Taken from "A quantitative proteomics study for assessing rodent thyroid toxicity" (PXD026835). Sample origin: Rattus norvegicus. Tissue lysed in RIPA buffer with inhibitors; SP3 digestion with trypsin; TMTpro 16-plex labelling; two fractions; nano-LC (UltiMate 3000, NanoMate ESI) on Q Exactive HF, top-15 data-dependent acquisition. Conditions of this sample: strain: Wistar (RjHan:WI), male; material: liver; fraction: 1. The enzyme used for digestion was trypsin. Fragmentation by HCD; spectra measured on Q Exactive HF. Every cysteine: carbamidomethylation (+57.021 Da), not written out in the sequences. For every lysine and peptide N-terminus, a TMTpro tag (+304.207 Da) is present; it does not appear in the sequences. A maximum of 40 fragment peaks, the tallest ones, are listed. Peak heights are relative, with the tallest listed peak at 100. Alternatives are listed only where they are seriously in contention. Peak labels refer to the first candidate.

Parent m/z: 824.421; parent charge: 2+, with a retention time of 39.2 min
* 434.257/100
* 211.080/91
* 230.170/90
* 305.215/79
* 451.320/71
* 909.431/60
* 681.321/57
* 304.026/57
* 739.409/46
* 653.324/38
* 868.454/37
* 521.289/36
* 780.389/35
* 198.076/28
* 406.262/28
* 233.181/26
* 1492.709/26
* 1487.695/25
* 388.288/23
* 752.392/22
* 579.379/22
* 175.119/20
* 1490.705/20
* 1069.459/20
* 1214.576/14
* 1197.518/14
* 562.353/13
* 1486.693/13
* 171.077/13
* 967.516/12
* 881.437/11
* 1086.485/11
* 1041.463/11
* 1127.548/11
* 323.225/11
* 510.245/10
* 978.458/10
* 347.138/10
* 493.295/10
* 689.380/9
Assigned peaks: 305.215 -> intact tag, 347.138 -> int. SCV, 406.262 -> a1, 434.257 -> b1, 451.320 -> y1, 493.295 -> a2, 521.289 -> b2, 562.353 -> y2-17, 579.379 -> y2, 653.324 -> a3, 681.321 -> b3, 739.409 -> y3, 752.392 -> a4, 780.389 -> b4, 868.454 -> y4, 881.437 -> a5, 909.431 -> b5, 967.516 -> y5, 1041.463 -> a6, 1069.459 -> b6, 1127.548 -> y6, 1197.518 -> b7, 1214.576 -> y7
First choice: ESCVECQK (99%)
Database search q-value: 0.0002
Taxon: Rattus norvegicus
Neutral mass: 1646.827 Da